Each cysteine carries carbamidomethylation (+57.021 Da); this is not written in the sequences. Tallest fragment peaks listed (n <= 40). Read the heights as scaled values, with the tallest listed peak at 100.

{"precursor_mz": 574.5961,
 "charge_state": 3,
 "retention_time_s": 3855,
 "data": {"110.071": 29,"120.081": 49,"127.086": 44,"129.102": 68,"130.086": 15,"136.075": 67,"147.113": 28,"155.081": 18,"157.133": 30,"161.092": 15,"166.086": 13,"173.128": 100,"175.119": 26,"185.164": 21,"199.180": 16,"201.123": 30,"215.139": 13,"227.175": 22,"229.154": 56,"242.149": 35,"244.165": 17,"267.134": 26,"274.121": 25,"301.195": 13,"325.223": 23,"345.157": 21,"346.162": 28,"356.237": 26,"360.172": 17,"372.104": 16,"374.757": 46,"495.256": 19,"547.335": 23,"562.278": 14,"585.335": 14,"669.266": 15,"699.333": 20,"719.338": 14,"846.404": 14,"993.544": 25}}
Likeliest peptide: SIAIDDCTFHQCVR
Estimated confidence: fairly high
Mods: only the fixed ones | Intensity explained: 28% | Cleavages seen: 6 of 13 | Protein: AP-2 complex subunit mu (AP2M1, Q3ZC13) | Position in protein: 240-253 | Measured neutral mass: 1720.766 Da | Peptide ends: one end was not made by the enzyme
Peaks accounted for: 175.119 -> y1, 562.278 -> y4, 699.333 -> y5, 846.404 -> y6, 669.266 -> y10^2, 201.123 -> b2, 173.128 -> a2, 244.165 -> a3, 110.071 -> imm H, 120.081 -> imm F

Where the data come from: Taxonomy: Bos taurus. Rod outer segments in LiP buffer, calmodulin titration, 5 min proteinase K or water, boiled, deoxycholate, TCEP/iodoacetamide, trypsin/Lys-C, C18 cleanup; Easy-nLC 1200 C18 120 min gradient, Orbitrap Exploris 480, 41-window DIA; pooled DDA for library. Experimental condition: material: rod outer segment membranes. Proteolysis was carried out with trypsin. Acquisition: HCD on Orbitrap Exploris 480.